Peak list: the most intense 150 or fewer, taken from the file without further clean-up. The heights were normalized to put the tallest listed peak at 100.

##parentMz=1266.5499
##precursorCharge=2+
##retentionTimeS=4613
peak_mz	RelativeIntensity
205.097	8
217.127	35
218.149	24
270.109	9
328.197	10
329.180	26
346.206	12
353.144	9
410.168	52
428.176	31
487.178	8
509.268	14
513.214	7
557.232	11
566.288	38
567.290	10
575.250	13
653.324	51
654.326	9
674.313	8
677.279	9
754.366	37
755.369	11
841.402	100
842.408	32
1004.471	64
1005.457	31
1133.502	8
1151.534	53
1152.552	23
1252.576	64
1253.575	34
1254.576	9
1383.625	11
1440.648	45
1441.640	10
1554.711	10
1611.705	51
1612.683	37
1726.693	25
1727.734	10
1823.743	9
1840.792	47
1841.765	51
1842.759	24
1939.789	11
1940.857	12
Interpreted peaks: y2 218.149; y3 346.206; y4 509.268; y5 566.288; y6 653.324; y7 754.366; y8 841.402; y9 1004.471; y10 1151.534; y11 1252.576; y12 1383.625; y13 1440.648; y14 1554.711; y15 1611.705; y17 1840.792; y3-18 328.197; y3-17 329.180; y10-18 1133.502; y17-17 1823.743; b3-18 270.109; b5-18 428.176; b6-18 575.250; b7-18 674.313; int. GF 205.097; y5 isotope 567.290; y6 isotope 654.326; y7 isotope 755.369; y8 isotope 842.408; y11 isotope 1253.575; y11 2nd isotope 1254.576; y13 isotope 1441.640
Possible identities:
1) EASTGFVNDGNGMTFYSTSGYQAK | almost certain
Calculated monoisotopic mass: 2531.0911 Da; Intensity explained: 71%; Bonds covered: 15 of 23; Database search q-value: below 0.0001; Species: Streptococcus mutans; Neutral mass: 2531.085 Da; Order not fixed by the main ion series: E1-V7, N8-D9, A23-K24

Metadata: The biological material was derived from Streptococcus mutans serotype C. Experimental condition: material: cytoplasmic membrane; medium: Terleckyj defined medium; genotype: srtA deletion. The protease used was trypsin. Data were collected on Q Exactive HF.